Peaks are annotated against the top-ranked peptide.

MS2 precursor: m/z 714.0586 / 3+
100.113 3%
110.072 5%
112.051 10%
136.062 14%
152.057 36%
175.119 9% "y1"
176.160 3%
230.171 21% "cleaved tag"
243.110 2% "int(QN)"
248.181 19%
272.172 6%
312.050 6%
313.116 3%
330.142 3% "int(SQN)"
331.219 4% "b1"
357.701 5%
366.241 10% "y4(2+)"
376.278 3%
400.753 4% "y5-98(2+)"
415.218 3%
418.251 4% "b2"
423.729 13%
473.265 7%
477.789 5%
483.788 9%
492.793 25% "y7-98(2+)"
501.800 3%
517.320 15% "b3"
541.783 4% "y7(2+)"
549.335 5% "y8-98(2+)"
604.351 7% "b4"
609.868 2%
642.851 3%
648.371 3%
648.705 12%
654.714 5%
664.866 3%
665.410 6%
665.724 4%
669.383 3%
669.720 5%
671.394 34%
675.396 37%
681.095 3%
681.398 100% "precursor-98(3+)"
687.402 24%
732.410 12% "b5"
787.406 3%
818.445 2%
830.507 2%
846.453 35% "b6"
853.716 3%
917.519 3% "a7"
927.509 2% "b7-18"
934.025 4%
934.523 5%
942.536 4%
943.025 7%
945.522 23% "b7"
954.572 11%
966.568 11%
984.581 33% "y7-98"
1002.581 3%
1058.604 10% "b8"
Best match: (tmt)-TSVSQNVIPSS(ph)AQK(tmt)R [moderate]; or (tmt)-TSVSQNVIPS(ph)SAQK(tmt)R [very weak]
Positional isomers that this scan does not fully resolve.
Taxon: Homo sapiens | Observed mass: 2139.154 Da

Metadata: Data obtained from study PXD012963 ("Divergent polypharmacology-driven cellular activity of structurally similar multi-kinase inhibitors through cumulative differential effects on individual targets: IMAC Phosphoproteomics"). Sample organism: Homo sapiens. Sample details: strain: NCI-H1155; material: cells; health: lung cancer cell line; dose: 1 µM; time: 3 h; extract: IMAC phosphopeptide enrichment; tmt channels: DMSO vehicle, foretinib, cabozantinib (duplicates each). What were the spectra measured on? Q Exactive.